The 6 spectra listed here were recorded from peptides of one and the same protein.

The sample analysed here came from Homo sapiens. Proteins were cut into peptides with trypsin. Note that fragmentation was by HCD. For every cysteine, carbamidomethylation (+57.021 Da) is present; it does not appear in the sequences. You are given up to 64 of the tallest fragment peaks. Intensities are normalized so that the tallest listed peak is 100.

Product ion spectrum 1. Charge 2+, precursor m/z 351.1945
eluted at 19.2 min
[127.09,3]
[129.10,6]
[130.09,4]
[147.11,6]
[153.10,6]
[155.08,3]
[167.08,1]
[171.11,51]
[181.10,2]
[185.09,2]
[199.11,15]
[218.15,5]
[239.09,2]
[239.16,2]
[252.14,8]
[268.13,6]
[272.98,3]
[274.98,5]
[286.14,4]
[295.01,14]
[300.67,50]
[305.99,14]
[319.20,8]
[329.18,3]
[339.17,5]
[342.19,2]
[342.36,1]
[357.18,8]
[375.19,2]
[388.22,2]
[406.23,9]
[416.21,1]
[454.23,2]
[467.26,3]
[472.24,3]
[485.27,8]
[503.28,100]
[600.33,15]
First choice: TPPSTAK (secure, 99%)
Explained peaks:
147.11: y1
218.15: y2
319.20: y3
406.23: y4
503.28: y5
252.14: y5 2+
600.33: y6
300.67: y6 2+
199.11: b2
129.10: y1-H2O
130.09: y1-NH3
388.22: y4-H2O
485.27: y5-H2O
181.10: b2-H2O
171.11: a2
342.19: precursor-H2O 2+
167.08: internal PS-H2O
185.09: internal PS
268.13: internal PST-H2O
286.14: internal PST
357.18: internal PSTA
454.23: internal PPSTA

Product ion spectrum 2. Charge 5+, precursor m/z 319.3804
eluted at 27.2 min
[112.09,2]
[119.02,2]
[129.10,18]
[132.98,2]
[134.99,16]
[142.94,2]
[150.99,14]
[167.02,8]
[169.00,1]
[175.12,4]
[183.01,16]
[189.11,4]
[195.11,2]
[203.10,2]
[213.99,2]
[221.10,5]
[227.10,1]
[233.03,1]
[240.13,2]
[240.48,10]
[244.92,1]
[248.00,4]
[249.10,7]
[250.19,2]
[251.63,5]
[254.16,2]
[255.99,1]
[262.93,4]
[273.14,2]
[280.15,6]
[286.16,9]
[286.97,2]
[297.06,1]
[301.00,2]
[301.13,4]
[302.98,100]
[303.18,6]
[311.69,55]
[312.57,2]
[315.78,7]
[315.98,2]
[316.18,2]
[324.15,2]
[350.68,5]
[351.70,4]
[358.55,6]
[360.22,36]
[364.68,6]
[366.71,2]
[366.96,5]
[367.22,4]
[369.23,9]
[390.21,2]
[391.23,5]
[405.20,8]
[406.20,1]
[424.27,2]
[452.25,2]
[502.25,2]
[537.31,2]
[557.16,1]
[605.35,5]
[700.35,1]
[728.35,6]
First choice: EHRPPEKPPRPPR (secure, 99%)
Explained peaks:
175.12: y1
369.23: y3
311.69: y5 2+
360.22: y6 2+
240.48: y6 3+
424.27: y7 2+
537.31: y9 2+
358.55: y9 3+
254.16: y2-H2O
605.35: y5-NH3
303.18: y5-NH3 2+
351.70: y6-NH3 2+
249.10: b2-H2O
405.20: b3-H2O
203.10: b3-H2O 2+
502.25: b4-H2O
251.63: b4-H2O 2+
728.35: b6-H2O
364.68: b6-H2O 2+
315.78: precursor-H2O 5+
195.11: internal PP
227.10: internal PE
324.15: internal PPE
452.25: internal PPEK
112.09: R-NH3 immonium
315.98: precursor-H2O 5+ 13C
316.18: precursor-H2O 5+ 13C2

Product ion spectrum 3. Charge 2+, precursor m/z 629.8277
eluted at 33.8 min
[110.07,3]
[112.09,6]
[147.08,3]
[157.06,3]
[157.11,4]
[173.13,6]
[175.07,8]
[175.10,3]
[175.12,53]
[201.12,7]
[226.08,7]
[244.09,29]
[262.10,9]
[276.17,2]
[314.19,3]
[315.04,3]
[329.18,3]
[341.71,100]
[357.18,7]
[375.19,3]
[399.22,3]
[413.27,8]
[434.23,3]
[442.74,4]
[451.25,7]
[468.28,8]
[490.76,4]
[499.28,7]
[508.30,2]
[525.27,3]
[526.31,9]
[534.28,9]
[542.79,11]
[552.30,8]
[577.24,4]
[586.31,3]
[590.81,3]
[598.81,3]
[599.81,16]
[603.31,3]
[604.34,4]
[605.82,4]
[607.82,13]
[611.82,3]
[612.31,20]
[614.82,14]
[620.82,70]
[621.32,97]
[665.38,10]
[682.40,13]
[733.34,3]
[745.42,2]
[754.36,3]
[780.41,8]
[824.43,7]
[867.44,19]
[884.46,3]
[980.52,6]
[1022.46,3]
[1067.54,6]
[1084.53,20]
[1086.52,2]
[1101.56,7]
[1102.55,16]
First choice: SSSLSDLTHRR (secure, 99%)
Explained peaks:
175.12: y1
468.28: y3
682.40: y5
341.71: y5 2+
399.22: y6 2+
884.46: y7
442.74: y7 2+
499.28: y8 2+
542.79: y9 2+
586.31: y10 2+
175.07: b2
262.10: b3
375.19: b4
577.24: b6
1084.53: b10
157.11: y1-H2O
314.19: y2-NH3
451.25: y3-NH3
552.30: y4-NH3
665.38: y5-NH3
780.41: y6-NH3
867.44: y7-NH3
434.23: y7-NH3 2+
980.52: y8-NH3
490.76: y8-NH3 2+
1067.54: y9-NH3
534.28: y9-NH3 2+
157.06: b2-H2O
244.09: b3-H2O
357.18: b4-H2O
147.08: a2
620.82: precursor-H2O 2+
621.32: precursor-NH3 2+
173.13: internal SL-CO
201.12: internal SL
508.30: internal LTHR
110.07: H immonium
112.09: R-NH3 immonium

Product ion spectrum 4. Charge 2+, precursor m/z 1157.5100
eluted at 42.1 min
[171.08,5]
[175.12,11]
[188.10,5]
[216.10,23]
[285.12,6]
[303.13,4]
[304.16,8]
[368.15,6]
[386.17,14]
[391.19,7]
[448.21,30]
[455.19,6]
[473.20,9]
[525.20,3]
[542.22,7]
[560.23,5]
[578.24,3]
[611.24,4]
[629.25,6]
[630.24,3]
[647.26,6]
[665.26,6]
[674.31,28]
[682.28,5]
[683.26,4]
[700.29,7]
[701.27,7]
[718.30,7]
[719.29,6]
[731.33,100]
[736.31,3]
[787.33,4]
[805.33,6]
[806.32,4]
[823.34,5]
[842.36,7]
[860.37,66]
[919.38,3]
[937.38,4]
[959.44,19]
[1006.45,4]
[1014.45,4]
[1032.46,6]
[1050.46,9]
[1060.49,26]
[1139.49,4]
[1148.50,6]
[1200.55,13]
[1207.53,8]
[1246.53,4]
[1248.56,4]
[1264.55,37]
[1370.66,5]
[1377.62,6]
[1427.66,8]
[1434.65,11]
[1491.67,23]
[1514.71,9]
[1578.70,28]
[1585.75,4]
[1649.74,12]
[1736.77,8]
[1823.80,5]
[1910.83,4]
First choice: NTSTSSSASGGLGM(ox)TVEGPEGSER (secure, 99%)
Explained peaks:
175.12: y1
304.16: y2
391.19: y3
448.21: y4
674.31: y6
731.33: y7
860.37: y8
959.44: y9
1060.49: y10
1207.53: y11
1264.55: y12
1377.62: y13
1434.65: y14
1491.67: y15
1578.70: y16
1649.74: y17
1736.77: y18
1823.80: y19
1910.83: y20
1006.45: y21 2+
216.10: b2
303.13: b3
578.24: b6
736.31: b8
823.34: b9
937.38: b11
1050.46: b12
842.36: y8-H2O
1200.55: y12-CH4SO
1246.53: y12-H2O
1370.66: y14-CH4SO
1427.66: y15-CH4SO
1514.71: y16-CH4SO
285.12: b3-H2O
386.17: b4-H2O
473.20: b5-H2O
560.23: b6-H2O
647.26: b7-H2O
718.30: b8-H2O
719.29: b8-NH3
805.33: b9-H2O
806.32: b9-NH3
919.38: b11-H2O
1032.46: b12-H2O
188.10: a2
1148.50: precursor-H2O 2+

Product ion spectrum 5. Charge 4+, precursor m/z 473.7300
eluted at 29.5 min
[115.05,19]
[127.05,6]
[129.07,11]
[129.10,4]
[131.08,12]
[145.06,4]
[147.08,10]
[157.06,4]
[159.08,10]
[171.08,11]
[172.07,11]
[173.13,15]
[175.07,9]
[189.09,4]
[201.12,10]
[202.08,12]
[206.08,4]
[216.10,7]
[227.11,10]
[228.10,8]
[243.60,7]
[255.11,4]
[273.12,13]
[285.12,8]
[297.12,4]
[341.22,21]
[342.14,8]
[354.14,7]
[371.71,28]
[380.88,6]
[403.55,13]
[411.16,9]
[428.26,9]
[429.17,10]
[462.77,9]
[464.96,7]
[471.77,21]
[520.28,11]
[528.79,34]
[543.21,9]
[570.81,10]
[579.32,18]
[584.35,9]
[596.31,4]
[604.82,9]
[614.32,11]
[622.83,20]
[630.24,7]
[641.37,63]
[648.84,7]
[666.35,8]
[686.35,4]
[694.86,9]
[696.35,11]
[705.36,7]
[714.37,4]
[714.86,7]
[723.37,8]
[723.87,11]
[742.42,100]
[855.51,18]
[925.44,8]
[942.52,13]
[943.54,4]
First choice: GGGTSSGGSSTNSLTGSRPPK (probable, 90%)
Explained peaks:
341.22: y3
584.35: y5
641.37: y6
742.42: y7
371.71: y7 2+
855.51: y8
428.26: y8 2+
471.77: y9 2+
528.79: y10 2+
579.32: y11 2+
622.83: y12 2+
666.35: y13 2+
694.86: y14 2+
723.37: y15 2+
115.05: b2
172.07: b3
273.12: b4
129.10: y1-H2O
462.77: y9-H2O 2+
520.28: y10-NH3 2+
570.81: y11-NH3 2+
614.32: y12-NH3 2+
714.37: y15-H2O 2+
255.11: b4-H2O
342.14: b5-H2O
429.17: b6-H2O
543.21: b8-H2O
630.24: b9-H2O
127.05: internal SG-H2O
131.08: internal GT-CO
145.06: internal SG
147.08: internal SS-CO
157.06: internal SS-H2O
159.08: internal GT
171.08: internal TS-H2O
173.13: internal SL-CO
175.07: internal SS
189.09: internal TS
201.12: internal SL
202.08: internal NS
216.10: internal TN
714.86: y15-H2O 2+ 13C
723.87: y15 2+ 13C

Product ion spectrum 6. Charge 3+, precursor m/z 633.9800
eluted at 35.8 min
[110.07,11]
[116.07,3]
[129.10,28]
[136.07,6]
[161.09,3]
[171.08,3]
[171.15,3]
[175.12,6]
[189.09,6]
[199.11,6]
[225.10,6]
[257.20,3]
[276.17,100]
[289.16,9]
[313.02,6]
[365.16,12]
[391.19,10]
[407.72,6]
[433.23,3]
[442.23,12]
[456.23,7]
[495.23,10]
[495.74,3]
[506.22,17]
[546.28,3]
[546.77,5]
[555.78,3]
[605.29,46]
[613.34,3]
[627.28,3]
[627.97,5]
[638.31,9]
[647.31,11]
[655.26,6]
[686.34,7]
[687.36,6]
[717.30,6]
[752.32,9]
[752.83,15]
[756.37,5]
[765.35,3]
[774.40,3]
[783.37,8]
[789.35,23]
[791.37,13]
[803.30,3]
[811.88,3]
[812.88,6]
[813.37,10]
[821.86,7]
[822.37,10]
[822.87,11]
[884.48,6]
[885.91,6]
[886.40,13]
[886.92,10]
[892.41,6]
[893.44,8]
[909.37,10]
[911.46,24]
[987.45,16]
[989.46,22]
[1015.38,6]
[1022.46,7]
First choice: KKDSVESHPTWVDDTR (secure, 99%)
Explained peaks:
175.12: y1
276.17: y2
391.19: y3
506.22: y4
605.29: y5
791.37: y6
892.41: y7
989.46: y8
495.23: y8 2+
822.37: y14 2+
886.40: y15 2+
257.20: b2
129.10: b2 2+
687.36: b6
774.40: b7
911.46: b8
456.23: b8 2+
812.88: b14 2+
442.23: b4-NH3
893.44: b8-H2O
546.28: b10-H2O 2+
546.77: b10-NH3 2+
627.97: precursor-H2O 3+
199.11: internal PT
225.10: internal SH
110.07: H immonium
822.87: y14 2+ 13C

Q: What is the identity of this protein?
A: Early estrogen-induced gene 1 protein (EEIG1, Q5T9C2).

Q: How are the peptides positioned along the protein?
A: TPPSTAK (154-160), GGGTSSGGSSTNSLTGSRPPK (177-197), SSSLSDLTHRR (249-259), NTSTSSSASGGLGMTVEGPEGSER (260-283), EHRPPEKPPRPPR (284-296), KKDSVESHPTWVDDTR (308-323).

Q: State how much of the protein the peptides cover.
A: 24% of the protein: 92 of 384 residues.